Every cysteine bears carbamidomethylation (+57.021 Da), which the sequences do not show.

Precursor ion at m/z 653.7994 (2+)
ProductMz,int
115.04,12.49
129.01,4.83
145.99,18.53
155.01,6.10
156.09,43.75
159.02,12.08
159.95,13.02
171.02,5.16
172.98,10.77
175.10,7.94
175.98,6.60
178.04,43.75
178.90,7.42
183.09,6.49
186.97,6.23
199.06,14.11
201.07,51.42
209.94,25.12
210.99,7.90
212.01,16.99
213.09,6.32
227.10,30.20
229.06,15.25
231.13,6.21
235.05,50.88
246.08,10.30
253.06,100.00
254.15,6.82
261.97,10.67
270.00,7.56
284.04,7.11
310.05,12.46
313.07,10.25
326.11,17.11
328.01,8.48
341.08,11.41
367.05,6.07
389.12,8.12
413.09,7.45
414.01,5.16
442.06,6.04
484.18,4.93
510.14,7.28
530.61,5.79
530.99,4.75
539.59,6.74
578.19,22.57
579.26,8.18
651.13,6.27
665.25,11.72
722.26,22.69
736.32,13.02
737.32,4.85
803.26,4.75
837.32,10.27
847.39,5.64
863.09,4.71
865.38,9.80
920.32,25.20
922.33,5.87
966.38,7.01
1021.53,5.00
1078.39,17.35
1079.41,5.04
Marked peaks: 156.09 y1, 253.06 y2, 578.19 y5, 665.25 y6, 736.32 y7, 865.38 y8, 966.38 y9, 115.04 b2, 212.01 b3, 341.08 b4, 442.06 b5, 235.05 y2-H2O, 847.39 y8-H2O, 922.33 b10-NH3, 313.07 a4, 579.26 y5 13C, 737.32 y7 13C
Best match: GGPETEASPLDPH
Match confidence: confident, 99%
Mods: none
Molecular formula: C55H83N15O22
Calculated mass: 1305.5837 Da
Error: +0.4 ppm
Matched intensity: 39%
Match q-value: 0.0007
Neutral mass: 1305.584 Da

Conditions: Digestion: trypsin. Note that fragmentation was by HCD. The fragment scans are low resolution (about ±0.5 m/z).